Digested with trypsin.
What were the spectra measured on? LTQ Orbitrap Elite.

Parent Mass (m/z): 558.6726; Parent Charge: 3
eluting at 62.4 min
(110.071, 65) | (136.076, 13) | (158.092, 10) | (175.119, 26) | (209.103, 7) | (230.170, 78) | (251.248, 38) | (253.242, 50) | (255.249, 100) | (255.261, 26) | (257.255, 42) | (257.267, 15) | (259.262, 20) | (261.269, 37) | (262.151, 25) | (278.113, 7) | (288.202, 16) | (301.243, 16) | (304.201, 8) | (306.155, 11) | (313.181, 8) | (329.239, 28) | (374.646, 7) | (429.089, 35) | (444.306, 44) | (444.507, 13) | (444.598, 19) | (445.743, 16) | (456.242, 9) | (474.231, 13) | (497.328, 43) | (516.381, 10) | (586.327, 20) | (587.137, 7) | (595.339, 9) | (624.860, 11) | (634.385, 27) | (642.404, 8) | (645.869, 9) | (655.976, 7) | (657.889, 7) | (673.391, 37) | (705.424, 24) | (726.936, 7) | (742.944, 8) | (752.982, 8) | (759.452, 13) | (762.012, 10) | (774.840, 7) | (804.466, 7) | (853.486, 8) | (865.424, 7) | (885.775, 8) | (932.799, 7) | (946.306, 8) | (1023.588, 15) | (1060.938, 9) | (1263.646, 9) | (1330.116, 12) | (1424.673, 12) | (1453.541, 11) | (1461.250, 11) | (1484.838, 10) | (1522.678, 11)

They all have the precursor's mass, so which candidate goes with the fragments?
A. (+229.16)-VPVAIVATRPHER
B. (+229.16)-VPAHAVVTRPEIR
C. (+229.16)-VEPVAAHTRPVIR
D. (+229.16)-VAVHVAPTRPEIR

B, sequence (+229.16)-VPAHAVVTRPEIR.

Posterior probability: 99%
Peaks accounted for: imm H = 110.071, y1-NH3 = 158.092, y1 = 175.119, intact tag = 230.170, y2 = 288.202, a1 = 301.243, int. PAH = 306.155, b1 = 329.239, b3 = 497.328, y11²⁺ = 624.860, b4 = 634.385, y12²⁺ = 673.391, b5 = 705.424, y7-NH3 = 853.486, y9-NH3 = 1023.588